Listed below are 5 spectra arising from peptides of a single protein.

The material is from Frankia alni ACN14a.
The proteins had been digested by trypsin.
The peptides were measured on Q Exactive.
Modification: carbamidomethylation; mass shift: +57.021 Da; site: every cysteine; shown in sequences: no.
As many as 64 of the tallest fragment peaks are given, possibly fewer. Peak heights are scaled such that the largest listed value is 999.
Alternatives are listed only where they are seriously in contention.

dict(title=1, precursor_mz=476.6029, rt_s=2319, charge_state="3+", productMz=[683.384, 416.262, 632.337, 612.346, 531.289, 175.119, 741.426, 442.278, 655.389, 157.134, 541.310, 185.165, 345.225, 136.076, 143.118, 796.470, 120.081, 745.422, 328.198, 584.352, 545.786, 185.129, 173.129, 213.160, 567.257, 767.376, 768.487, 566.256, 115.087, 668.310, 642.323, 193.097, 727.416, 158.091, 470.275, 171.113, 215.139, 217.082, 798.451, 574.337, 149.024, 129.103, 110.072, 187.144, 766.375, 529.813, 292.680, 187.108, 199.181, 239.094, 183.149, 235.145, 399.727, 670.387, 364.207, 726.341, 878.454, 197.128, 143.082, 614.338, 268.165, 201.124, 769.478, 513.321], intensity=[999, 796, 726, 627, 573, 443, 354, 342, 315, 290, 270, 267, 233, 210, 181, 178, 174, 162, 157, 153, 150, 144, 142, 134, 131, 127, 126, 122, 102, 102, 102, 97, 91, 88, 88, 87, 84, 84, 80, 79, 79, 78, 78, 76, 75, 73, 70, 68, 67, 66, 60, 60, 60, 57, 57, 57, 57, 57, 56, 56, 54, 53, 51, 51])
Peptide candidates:
1. AREIAAALTDAGLR [secure]
Ions assigned:
115.087,int AA-CO
143.082,int AA
143.118,int GL-CO
157.134,int IA-CO
158.091,y1-NH3
171.113,int GL
175.119,y1
185.129,int IA
187.144,int LT-CO
197.128,int LT-H2O
215.139,int LT
217.082,int TD
328.198,y3-NH3
345.225,y3
364.207,y7-H2O++
399.727,y8-H2O++
416.262,y4
442.278,a4
470.275,b4
531.289,y5
541.310,b5
584.352,a6
612.346,b6
632.337,y6
655.389,a7
683.384,b7
727.416,y7-H2O
745.422,y7
796.470,b8
798.451,y8-H2O

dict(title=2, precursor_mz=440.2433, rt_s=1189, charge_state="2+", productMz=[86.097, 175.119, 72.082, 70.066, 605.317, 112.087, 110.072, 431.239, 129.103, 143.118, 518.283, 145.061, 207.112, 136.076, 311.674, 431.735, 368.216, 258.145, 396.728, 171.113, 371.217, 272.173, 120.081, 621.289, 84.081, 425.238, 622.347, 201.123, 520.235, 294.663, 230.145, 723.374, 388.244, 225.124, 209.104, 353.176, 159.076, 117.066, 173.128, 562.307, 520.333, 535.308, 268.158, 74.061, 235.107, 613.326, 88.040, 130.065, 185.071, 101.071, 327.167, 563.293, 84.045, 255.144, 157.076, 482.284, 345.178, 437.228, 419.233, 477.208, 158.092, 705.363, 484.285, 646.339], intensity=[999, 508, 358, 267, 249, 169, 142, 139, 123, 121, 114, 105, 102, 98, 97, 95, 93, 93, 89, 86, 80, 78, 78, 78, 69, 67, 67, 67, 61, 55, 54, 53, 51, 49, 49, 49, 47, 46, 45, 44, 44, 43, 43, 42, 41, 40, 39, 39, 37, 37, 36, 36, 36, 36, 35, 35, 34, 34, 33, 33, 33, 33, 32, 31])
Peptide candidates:
1. SGLSFGRR [secure]
Ions assigned:
86.097,Imm-L/I
112.087,Imm-R-NH3
117.066,a2
120.081,Imm-F
143.118,int GL-CO
145.061,b2
158.092,y1-NH3
171.113,int GL
173.128,int LS-CO
175.119,y1
201.123,int LS
207.112,int SF-CO
235.107,int SF
258.145,b3
268.158,y4++
311.674,y5++
327.167,b4-H2O
345.178,b4
368.216,y6++
371.217,y3-NH3
388.244,y3
396.728,y7++
431.239,precursor-H2O++
431.735,precursor-NH3++
518.283,y4-NH3
535.308,y4
605.317,y5-NH3
622.347,y5
705.363,b7

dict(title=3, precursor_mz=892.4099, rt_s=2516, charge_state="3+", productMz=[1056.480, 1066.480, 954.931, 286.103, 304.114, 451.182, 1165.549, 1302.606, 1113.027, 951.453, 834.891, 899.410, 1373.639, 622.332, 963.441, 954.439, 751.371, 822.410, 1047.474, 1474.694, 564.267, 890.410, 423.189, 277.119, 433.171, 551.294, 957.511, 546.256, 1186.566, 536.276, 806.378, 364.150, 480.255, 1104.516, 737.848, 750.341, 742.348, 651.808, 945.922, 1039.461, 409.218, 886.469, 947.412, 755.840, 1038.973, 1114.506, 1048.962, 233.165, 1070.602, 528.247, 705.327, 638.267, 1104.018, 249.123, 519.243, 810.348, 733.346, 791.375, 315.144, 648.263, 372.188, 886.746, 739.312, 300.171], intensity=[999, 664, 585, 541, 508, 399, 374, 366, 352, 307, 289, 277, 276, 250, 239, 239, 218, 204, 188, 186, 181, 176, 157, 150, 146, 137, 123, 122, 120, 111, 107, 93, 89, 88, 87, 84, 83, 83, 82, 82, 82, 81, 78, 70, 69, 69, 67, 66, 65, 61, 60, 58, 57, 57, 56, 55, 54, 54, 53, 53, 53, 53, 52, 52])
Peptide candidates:
1. SSEFLWQEGHTAHVDEAEAAAYAR [secure]
Ions assigned:
249.123,int EF-CO
277.119,int EF
286.103,b3-H2O
300.171,int LW
304.114,b3
315.144,int WQ
364.150,int SEF
409.218,y3
423.189,a4
433.171,b4-H2O
451.182,b4
480.255,y4
546.256,b5-H2O
551.294,y5
564.267,b5
622.332,y6
651.808,y12++
737.848,y14++
750.341,b6
751.371,y7
755.840,b13++
791.375,y21+++
806.378,y15++
822.410,y8
834.891,y16++
890.410,y17-H2O++
899.410,y17++
951.453,y9
954.439,y18-H2O++
954.931,y18-NH3++
963.441,y18++
1047.474,y19-H2O++
1056.480,y19++
1066.480,y10
1104.018,y20-H2O++
1104.516,y20-NH3++
1113.027,y20++
1165.549,y11
1186.566,y21++
1302.606,y12
1474.694,y14

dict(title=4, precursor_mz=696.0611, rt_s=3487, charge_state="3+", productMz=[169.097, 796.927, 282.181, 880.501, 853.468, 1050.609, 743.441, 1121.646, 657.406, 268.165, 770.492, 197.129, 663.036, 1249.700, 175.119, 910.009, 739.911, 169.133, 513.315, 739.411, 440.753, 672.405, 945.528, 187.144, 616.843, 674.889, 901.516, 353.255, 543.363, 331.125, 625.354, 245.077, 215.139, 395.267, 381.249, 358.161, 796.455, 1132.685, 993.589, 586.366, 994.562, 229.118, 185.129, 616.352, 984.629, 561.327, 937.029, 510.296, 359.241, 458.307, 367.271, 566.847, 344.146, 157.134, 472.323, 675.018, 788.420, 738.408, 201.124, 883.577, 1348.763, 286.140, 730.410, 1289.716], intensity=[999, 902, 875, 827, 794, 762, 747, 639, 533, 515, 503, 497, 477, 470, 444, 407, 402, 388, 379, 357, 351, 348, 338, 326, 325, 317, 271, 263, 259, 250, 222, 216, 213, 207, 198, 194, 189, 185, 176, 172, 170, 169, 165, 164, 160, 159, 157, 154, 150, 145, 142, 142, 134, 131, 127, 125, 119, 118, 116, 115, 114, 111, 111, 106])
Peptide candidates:
1. VPALLDEVQAGLHAEALALR [secure]
Ions assigned:
157.134,int AL-CO
169.097,int PA
169.133,a2
175.119,y1
185.129,int AL
197.129,b2
201.124,int LD-CO
229.118,int LD
245.077,int DE
268.165,b3
282.181,int PAL
344.146,int DEV
353.255,a4
358.161,int LDE
359.241,y3
381.249,b4
395.267,int PALL
440.753,y8++
472.323,y4
510.296,int PALLD
543.363,y5
561.327,y11++
616.352,y12-H2O++
616.843,y12-NH3++
625.354,y12++
663.036,y19+++
672.405,y6
674.889,y13++
730.410,y14-H2O++
738.408,b7
739.411,y14++
739.911,y14++ 13C
743.441,y7
788.420,y15-NH3++
796.927,y15++
853.468,y16++
880.501,y8
910.009,y17++
945.528,y18++
993.589,y9
1050.609,y10
1121.646,y11
1249.700,y12
1348.763,y13
Probable second peptide in the scan: TNDVAGDGTTTATILAQALVR [z=3] - b3 331.125, y4 458.307, y5 586.366, y6 657.406, y7 770.492, y8 883.577

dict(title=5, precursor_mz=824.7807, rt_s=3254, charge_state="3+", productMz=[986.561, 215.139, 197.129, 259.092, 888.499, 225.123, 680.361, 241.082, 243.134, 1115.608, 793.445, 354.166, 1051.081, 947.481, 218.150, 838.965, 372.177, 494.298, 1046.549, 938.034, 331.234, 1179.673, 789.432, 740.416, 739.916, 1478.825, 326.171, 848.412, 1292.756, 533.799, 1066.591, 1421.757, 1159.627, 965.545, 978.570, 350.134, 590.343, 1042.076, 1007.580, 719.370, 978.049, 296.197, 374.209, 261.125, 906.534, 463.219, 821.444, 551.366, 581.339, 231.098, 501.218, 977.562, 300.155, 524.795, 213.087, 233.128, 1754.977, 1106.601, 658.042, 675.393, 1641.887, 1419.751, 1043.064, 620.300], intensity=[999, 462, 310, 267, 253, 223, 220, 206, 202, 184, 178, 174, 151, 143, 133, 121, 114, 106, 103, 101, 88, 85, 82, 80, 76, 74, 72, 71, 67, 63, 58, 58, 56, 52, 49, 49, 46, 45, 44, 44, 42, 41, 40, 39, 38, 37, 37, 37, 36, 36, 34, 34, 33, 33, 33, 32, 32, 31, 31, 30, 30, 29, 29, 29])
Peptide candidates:
1. ELEEPVVVRPTSETIIGEYLAK [secure]
Ions assigned:
197.129,int PV
213.087,int ET-H2O
215.139,a2
218.150,y2
225.123,b2-H2O
231.098,int ET
241.082,int EE-H2O
243.134,b2
259.092,int EE
296.197,int PVV
300.155,int IGE
326.171,int EPV
331.234,y3
350.134,int GEY
354.166,b3-H2O
372.177,b3
463.219,int IGEY
494.298,y4
501.218,b4
551.366,int PVVVR
680.361,y6
789.432,y14++
793.445,y7
838.965,y15++
888.499,y16++
906.534,y8
938.034,y17++
977.562,y18-H2O++
978.049,y18-NH3++
986.561,y18++
1007.580,y9
1042.076,y19-H2O++
1051.081,y19++
1106.601,y20-H2O++
1115.608,y20++
1421.757,y13

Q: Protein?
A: Proline--tRNA ligase (proS, Q0RBM4).

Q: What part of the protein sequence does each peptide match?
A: ELEEPVVVRPTSETIIGEYLAK (98-119), SSEFLWQEGHTAHVDEAEAAAYAR (150-173), AREIAAALTDAGLR (303-316), SGLSFGRR (323-330), VPALLDEVQAGLHAEALALR (377-396).

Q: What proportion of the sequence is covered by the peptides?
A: 88 of the 468 residues, or 19%.